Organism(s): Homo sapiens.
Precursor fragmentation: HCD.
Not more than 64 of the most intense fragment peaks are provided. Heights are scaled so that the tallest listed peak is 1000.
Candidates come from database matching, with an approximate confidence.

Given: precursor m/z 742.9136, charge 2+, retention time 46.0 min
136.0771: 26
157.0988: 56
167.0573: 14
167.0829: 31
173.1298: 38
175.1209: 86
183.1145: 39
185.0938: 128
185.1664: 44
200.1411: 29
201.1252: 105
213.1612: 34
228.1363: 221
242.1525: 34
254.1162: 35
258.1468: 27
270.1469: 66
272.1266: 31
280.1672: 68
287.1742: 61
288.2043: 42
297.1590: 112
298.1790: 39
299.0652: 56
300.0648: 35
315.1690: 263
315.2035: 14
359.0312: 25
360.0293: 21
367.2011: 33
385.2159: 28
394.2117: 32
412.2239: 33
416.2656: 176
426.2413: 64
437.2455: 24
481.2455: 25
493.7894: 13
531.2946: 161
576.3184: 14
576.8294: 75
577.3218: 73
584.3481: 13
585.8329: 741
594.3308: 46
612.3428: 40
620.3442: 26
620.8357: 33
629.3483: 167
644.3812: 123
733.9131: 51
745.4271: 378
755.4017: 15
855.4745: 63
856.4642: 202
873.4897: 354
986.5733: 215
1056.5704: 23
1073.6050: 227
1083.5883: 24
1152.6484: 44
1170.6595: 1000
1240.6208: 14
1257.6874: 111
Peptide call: GGLSPSIQTLDQIR
How sure: 99%
Close rivals: none found
Mods: none
Matched intensity: 93%
From protein: Serine/threonine-protein phosphatase 4 catalytic subunit (PPP4C, P60510)
Location: 165-178
Observed mass: 1483.813 Da
Residues whose order the peaks leave open: G1-L3
What each peak is: 1170.6595: y10; 585.8329: y10^2; 745.4271: y6; 873.4897: y7; 315.1690: b4; 1073.6050: y9; 228.1363: b3; 986.5733: y8; 856.4642: y7-17; 416.2656: y3; 629.3483: y11^2; 531.2946: y4; 185.0938: internal-SP; 644.3812: y5; 297.1590: b4-18; 1257.6874: y11; 201.1252: internal-LS; 175.1209: y1; 576.8294: y10-18^2; 577.3218: y10-17^2; 280.1672: internal-LSP-18; 426.2413: internal-PSIQ; 855.4745: y7-18; 287.1742: a4; 157.0988: internal-SP-28; 733.9131: precursor-18^2; 594.3308: b7-18; 1152.6484: y10-18; 288.2043: y2; 612.3428: b7; 183.1145: internal-LS-18; 298.1790: internal-LSP; 173.1298: internal-LS-28; 254.1162: internal-SPS-18; 242.1525: internal-IQ; 412.2239: b5; 620.8357: y11-17^2; 394.2117: b5-18; 272.1266: internal-SPS; 167.0829: internal-SP-18; 200.1411: a3; 258.1468: internal-GLS; 620.3442: y11-18^2; 481.2455: b6-18; 437.2455: y7^2; 1056.5704: y9-17; 584.3481: a7; 493.7894: y8^2